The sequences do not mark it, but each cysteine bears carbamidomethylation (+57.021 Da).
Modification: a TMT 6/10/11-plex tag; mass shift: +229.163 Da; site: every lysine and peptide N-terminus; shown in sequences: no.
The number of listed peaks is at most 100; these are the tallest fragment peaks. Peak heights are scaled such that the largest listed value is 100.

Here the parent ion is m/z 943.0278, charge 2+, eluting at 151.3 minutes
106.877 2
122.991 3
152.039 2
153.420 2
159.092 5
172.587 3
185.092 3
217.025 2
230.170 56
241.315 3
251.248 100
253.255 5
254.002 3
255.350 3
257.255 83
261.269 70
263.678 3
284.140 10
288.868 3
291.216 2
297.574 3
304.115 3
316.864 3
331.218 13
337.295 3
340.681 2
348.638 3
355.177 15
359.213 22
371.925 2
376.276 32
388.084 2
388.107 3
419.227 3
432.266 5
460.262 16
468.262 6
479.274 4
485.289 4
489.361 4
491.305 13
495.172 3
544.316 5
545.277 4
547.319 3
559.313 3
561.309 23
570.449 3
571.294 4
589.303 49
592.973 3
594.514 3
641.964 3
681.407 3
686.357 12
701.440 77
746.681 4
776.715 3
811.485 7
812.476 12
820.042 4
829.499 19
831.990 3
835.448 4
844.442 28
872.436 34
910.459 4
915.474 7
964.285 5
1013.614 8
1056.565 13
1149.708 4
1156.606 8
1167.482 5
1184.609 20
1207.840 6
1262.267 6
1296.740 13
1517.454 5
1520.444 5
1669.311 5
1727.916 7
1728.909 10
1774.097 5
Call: ETEPWAIQPLDK
Assignment confidence: 99%
Chemical formula: C81[13C]8H139N17[15N]2O25
Error: +0.6 ppm
Share of listed intensity explained: 51%
Protein: Aspartyl aminopeptidase (MGAL_10B022580, A0A8B6CUP0)
Residues: 56-67
Labelled peaks:
ion	m/z
imm. W	159.09
tag ion	230.17
int(PW)	284.14
a1	331.22
int(PWA)	355.18
b1	359.21
y1	376.28
a2	432.27
b2	460.26
int(PWAI)	468.26
y2	491.31
a3	561.31
b3-H2O	571.29
b3	589.30
b4	686.36
y4	701.44
y5-H2O	811.49
y5-NH3	812.48
y5	829.50
a5	844.44
b5	872.44
y7	1013.61
b7	1056.57
b8	1184.61

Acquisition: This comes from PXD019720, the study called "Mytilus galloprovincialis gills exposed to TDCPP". This one is from Mytilus galloprovincialis. Recorded for this sample: run type: fraction series; material: gills; mixed conditions: control, solvent control (acetone) and TDCPP 10 µg/L at 7 and 28 days; extract: high pH reversed-phase peptide fraction; fraction: fraction 4. Peptides were produced with trypsin as the protease. Acquisition instrument: LTQ Orbitrap Elite.